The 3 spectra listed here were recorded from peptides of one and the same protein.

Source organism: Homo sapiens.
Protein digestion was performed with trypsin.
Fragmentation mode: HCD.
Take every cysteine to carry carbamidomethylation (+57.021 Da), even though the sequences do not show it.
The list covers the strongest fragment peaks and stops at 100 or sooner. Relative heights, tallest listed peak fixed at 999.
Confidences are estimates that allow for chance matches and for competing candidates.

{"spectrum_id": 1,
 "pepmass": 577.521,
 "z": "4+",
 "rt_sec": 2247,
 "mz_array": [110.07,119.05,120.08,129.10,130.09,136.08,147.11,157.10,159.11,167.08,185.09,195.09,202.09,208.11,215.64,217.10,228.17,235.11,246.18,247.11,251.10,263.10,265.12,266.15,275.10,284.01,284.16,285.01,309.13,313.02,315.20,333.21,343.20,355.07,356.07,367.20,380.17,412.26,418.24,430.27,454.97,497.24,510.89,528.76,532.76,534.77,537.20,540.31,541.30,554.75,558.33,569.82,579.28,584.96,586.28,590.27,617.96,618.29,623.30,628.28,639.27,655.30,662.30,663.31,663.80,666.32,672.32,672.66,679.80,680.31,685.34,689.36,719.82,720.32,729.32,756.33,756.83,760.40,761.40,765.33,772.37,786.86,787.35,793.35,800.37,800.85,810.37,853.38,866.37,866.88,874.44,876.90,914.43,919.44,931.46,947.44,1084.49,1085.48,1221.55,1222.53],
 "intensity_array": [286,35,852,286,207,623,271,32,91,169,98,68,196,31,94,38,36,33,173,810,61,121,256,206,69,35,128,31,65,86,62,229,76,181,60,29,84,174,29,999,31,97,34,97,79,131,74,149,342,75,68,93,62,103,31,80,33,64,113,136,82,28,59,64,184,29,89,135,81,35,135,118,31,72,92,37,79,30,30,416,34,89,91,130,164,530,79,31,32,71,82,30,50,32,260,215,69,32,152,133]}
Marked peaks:
| m/z | ion |
|---|---|
| 147.11 | y1 +K |
| 246.18 | y2 +V |
| 333.21 | y3 +S |
| 430.27 | y4 +P |
| 215.64 | y4 2+ |
| 558.33 | y5 +Q |
| 689.36 | y6 +M |
| 760.40 | y7 +A |
| 874.44 | y8 +N |
| 931.46 | y9 +G |
| 534.77 | y10 2+ +H |
| 584.96 | y15 3+ |
| 623.30 | y16 3+ +D |
| 672.32 | y17 3+ +F |
| 129.10 | y1-H2O |
| 130.09 | y1-NH3 |
| 228.17 | y2-H2O |
| 315.20 | y3-H2O |
| 412.26 | y4-H2O |
| 540.31 | y5-H2O |
| 541.30 | y5-NH3 |
| 914.43 | y9-NH3 |
| 275.10 | b2-H2O |
| 537.20 | b4-H2O |
| 679.80 | b10-H2O 2+ |
| 765.33 | b12-H2O 2+ |
| 800.85 | b13-H2O 2+ |
| 866.37 | b14-H2O 2+ |
| 265.12 | a2 |
| 157.10 | PS-CO internal |
| 167.08 | PS-H2O internal |
| 185.09 | PS internal |
| 195.09 | HG internal |
| 235.11 | FD-CO internal |
| 263.10 | FD internal |
| 266.15 | PSV-H2O internal |
| 284.16 | PSV internal |
| 309.13 | HGN internal |
| 380.17 | HGNA internal |
| 110.07 | Imm-H |
| 120.08 | Imm-F |
| 136.08 | Imm-Y |
| 672.66 | y17 3+ 13C |
Top candidate: EYFDYVREHHGNAMQPSVK
Conf.: 0.99

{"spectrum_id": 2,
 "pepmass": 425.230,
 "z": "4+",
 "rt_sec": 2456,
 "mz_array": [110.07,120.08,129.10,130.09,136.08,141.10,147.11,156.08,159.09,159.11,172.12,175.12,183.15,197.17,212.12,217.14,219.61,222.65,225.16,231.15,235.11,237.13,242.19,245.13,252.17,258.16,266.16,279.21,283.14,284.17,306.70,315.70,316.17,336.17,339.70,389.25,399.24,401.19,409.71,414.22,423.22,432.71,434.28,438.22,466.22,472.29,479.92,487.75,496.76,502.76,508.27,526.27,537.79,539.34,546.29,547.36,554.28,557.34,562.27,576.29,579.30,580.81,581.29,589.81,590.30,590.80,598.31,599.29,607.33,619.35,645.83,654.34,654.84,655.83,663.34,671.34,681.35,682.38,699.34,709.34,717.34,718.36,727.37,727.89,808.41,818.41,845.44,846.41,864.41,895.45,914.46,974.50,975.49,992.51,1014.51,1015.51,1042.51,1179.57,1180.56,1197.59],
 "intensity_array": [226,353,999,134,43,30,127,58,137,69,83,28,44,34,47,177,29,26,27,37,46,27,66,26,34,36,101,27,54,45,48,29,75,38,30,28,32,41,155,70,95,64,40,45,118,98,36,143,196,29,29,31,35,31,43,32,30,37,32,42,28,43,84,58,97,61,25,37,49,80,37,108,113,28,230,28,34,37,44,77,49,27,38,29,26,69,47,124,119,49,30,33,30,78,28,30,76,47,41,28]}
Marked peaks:
| m/z | ion |
|---|---|
| 147.11 | y1 +K |
| 284.17 | y2 +H |
| 526.27 | y4 +NQ |
| 682.38 | y5 +R |
| 845.44 | y6 +Y |
| 423.22 | y6 2+ |
| 992.51 | y7 +F |
| 496.76 | y7 2+ |
| 546.29 | y8 2+ +V |
| 589.81 | y9 2+ +S |
| 663.34 | y10 2+ +F |
| 245.13 | b2 +ML |
| 607.33 | b5 +KFS |
| 129.10 | y1-H2O |
| 130.09 | y1-NH3 |
| 266.16 | y2-H2O |
| 508.27 | y4-H2O |
| 975.49 | y7-NH3 |
| 580.81 | y9-H2O 2+ |
| 581.29 | y9-NH3 2+ |
| 654.34 | y10-H2O 2+ |
| 590.30 | b5-NH3 |
| 217.14 | a2 |
| 389.25 | LKF internal |
| 562.27 | YRNQ internal |
| 110.07 | Imm-H |
| 120.08 | Imm-F |
| 136.08 | Imm-Y |
| 654.84 | y10-H2O 2+ 13C |
Top candidate: MLKFSVFYRNQHK
Conf.: 0.99

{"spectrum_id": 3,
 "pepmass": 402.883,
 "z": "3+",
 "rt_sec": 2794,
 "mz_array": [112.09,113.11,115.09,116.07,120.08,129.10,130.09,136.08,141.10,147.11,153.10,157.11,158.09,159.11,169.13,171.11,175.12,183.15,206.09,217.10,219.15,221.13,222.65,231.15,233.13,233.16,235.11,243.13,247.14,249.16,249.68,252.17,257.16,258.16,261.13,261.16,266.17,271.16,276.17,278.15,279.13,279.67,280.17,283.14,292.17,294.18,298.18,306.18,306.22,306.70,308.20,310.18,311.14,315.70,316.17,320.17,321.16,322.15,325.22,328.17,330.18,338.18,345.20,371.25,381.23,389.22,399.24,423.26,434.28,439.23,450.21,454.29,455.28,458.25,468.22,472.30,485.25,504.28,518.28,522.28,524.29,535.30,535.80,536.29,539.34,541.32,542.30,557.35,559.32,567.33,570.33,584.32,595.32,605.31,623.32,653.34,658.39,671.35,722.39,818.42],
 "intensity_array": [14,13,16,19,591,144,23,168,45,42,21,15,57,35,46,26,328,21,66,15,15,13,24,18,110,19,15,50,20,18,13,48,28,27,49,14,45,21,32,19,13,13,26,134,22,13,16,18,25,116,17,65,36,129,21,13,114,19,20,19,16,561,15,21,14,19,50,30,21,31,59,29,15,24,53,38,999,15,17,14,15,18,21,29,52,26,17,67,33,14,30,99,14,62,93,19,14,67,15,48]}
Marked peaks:
| m/z | ion |
|---|---|
| 175.12 | y1 +R |
| 338.18 | y2 +Y |
| 485.25 | y3 +F |
| 243.13 | y3 2+ |
| 584.32 | y4 +V |
| 671.35 | y5 +S |
| 818.42 | y6 +F |
| 261.13 | b2 +M[+15.9949]L |
| 389.22 | b3 +K |
| 536.29 | b4 +F |
| 623.32 | b5 +S |
| 722.39 | b6 +V |
| 157.11 | y1-H2O |
| 158.09 | y1-NH3 |
| 321.16 | y2-NH3 |
| 468.22 | y3-NH3 |
| 653.34 | y5-H2O |
| 325.22 | b3-CH4SO |
| 472.30 | b4-CH4SO |
| 518.28 | b4-H2O |
| 559.32 | b5-CH4SO |
| 605.31 | b5-H2O |
| 658.39 | b6-CH4SO |
| 233.13 | a2 |
| 217.10 | FS-H2O internal |
| 219.15 | VF-CO internal |
| 235.11 | FS internal |
| 247.14 | VF internal |
| 276.17 | KF internal |
| 283.14 | FY-CO internal |
| 311.14 | FY internal |
| 112.09 | Imm-R-NH3 |
| 120.08 | Imm-F |
| 136.08 | Imm-Y |
Top candidate: M[+15.9949]LKFSVFYR
Conf.: 0.99

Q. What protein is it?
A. Phytanoyl-CoA hydroxylase-interacting protein-like (PHYHIPL, Q96FC7).

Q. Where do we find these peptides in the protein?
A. MLKFSVFYR (180-188), MLKFSVFYRNQHK (180-192), EYFDYVREHHGNAMQPSVK (193-211).

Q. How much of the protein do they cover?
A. 32 out of 376 residues (9%).